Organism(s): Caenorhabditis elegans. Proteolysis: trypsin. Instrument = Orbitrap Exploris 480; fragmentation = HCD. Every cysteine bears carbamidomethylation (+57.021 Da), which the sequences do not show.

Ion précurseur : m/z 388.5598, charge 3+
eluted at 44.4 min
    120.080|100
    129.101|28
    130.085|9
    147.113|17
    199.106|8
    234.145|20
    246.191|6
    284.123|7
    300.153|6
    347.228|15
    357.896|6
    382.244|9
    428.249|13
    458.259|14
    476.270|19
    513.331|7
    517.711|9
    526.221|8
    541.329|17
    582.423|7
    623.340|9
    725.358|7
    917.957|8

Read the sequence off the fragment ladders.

Neutral precursor mass: 1162.658 Da, from m/z 388.5598 at charge 3+.

y series, C-terminal residue first, counted from water plus a proton (19.018):
y1 147.113: +128.095 = K
y2 234.145: +87.032 = S
y3 347.228: +113.083 = L/I
y4 476.270: +129.042 = E
y5 623.340: +147.070 = F
From the final y ion to the full peptide (MH+): 540.32 = a stretch of undetermined residues

b fragments, read from the N-terminus, starting with one proton (1.007):
b? 428.249: +427.242 = a stretch of undetermined residues
b? 541.329: +113.080 = L/I

Together the steps give <gap 427.242>LFELSK, with each open stretch written as its mass. Any L could be I.

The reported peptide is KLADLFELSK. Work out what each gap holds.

- KLAD: calculated 427.243, observed 427.242
Whole peptide: calculated 1162.660 Da, measured 1162.658.

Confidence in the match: 99%
Assignments:
120.080,imm F
129.101,y1-H2O+
130.085,y1-NH3+
147.113,y1+
234.145,y2+
300.153,int. LAD
347.228,y3+
428.249,b4+
458.259,y4-H2O+
476.270,y4+
541.329,b5+
623.340,y5+